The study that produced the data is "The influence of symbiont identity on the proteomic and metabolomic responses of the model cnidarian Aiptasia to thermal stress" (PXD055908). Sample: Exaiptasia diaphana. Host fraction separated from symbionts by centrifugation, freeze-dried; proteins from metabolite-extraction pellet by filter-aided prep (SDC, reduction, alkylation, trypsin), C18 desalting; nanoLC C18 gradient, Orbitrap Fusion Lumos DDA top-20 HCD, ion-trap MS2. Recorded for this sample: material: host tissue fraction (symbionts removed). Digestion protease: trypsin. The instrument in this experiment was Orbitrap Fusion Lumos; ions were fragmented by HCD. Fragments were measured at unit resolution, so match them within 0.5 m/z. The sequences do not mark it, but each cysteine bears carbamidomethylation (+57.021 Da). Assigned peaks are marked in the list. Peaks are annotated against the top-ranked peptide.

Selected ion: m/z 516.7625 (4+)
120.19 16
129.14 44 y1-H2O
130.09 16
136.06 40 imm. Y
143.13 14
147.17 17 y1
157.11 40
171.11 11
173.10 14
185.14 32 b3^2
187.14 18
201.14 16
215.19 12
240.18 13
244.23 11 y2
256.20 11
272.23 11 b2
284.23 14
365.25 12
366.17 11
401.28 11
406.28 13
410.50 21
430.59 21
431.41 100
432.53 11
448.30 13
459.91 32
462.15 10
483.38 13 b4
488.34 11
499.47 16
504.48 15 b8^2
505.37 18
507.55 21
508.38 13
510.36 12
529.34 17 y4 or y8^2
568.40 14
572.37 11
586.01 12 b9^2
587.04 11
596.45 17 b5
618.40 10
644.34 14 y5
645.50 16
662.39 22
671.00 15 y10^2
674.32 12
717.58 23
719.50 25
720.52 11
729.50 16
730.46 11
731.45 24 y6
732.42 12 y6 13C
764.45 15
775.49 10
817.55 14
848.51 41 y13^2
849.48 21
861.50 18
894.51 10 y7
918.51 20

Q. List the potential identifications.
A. {"DRPNIKPWYYSDERPK": 0.99}